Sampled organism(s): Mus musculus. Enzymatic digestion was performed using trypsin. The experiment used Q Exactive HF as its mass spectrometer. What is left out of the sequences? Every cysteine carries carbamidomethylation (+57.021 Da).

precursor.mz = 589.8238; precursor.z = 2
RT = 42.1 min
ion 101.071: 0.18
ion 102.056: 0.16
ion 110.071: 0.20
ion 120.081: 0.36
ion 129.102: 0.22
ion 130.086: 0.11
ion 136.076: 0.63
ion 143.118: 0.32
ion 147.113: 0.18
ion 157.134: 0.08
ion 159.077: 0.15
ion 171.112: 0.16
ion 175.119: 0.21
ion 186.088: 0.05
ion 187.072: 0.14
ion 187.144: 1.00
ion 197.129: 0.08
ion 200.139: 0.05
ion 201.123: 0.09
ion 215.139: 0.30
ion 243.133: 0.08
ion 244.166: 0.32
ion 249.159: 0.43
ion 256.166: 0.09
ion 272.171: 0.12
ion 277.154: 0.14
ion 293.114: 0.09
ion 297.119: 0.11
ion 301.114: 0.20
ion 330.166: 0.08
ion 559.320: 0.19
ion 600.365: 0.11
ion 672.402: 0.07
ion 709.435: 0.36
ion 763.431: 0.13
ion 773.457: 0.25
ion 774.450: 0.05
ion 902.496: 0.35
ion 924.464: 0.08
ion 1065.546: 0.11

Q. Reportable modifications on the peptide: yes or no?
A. The answer is no.

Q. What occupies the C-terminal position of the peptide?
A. R = arginine.

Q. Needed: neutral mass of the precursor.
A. 1177.633 Da, found by subtracting 1.00728 from the m/z and multiplying the difference by 2.

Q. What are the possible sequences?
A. IYETLALAER (99%)

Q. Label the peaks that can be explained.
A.
102.056 → imm E
136.076 → imm Y
175.119 → y1
249.159 → a2
256.166 → int(ALA)
277.154 → b2
559.320 → y5
672.402 → y6
773.457 → y7
902.496 → y8
1065.546 → y9